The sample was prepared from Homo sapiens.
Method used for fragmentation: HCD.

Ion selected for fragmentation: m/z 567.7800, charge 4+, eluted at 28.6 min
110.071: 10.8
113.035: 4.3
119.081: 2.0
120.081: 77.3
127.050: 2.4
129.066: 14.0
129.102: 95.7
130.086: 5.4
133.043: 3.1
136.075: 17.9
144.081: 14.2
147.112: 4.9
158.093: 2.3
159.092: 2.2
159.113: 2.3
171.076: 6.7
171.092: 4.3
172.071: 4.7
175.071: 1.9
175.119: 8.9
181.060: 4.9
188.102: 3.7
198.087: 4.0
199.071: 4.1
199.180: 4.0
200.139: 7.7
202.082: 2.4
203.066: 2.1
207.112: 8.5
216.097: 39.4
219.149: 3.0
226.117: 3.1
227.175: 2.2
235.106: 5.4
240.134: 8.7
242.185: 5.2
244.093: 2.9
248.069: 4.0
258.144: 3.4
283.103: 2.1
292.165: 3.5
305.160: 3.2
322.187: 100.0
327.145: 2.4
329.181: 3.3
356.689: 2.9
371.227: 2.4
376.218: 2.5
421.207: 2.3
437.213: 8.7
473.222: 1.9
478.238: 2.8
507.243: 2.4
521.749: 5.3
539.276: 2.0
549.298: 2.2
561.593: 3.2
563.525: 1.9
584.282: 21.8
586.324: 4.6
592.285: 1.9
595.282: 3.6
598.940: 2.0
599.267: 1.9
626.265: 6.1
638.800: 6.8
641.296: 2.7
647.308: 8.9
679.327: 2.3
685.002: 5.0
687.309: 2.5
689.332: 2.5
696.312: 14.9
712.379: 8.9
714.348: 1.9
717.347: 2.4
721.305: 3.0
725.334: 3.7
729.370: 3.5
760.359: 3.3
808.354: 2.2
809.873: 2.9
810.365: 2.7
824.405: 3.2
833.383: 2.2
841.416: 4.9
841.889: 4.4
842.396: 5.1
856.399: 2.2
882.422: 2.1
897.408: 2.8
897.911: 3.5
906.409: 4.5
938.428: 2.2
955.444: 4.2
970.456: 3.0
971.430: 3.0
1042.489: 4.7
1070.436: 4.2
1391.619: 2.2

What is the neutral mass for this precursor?
M = (m/z − 1.00728) × 4 = 2267.091 Da.

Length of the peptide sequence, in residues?
18 residues.

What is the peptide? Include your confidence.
{"TNIKEYKDSFSNEKFDFR": "99%"}

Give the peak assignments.
* 322.19 = y2+
* 120.08 = immonium F
* 216.10 = b2+
* 584.28 = y4+
* 136.08 = immonium Y
* 696.31 = y11++
* 647.31 = y15+++
* 175.12 = y1+
* 712.38 = y5+
* 240.13 = int KE-H2O
* 437.21 = y3+
* 207.11 = int SF-CO
* 638.80 = y10++
* 235.11 = int SF
* 521.75 = y8++
* 242.19 = int IK
* 842.40 = y13++ isotope
* 685.00 = y16+++
* 841.42 = y6+
* 1042.49 = y8+
* 586.32 = b5+
* 906.41 = y14++
* 841.89 = y13++
* 199.07 = b2-NH3+
* 198.09 = b2-H2O+
* 188.10 = a2+
* 595.28 = y9++
* 292.17 = int YK
* 897.91 = y14-H2O++ isotope
* 258.14 = int KE
* 329.18 = b3+
* 760.36 = y12++
* 561.59 = y13+++
* 305.16 = y2-NH3+
* 970.46 = y15++
* 356.69 = y5++
* 244.09 = int NE
* 897.41 = y14-H2O++
* 478.24 = y7++
* 687.31 = y11-H2O++
* 371.23 = int IKE
* 507.24 = y12+++
* 202.08 = int SN
* 421.21 = int KEY
* 158.09 = y1-NH3+
* 833.38 = y13-NH3++
* 1391.62 = y11+
* 938.43 = y7-NH3+
* 549.30 = int KEYK
* 203.07 = int DS
* 714.35 = b12++
* 175.07 = int DS-CO
* 563.53 = parent-NH3++++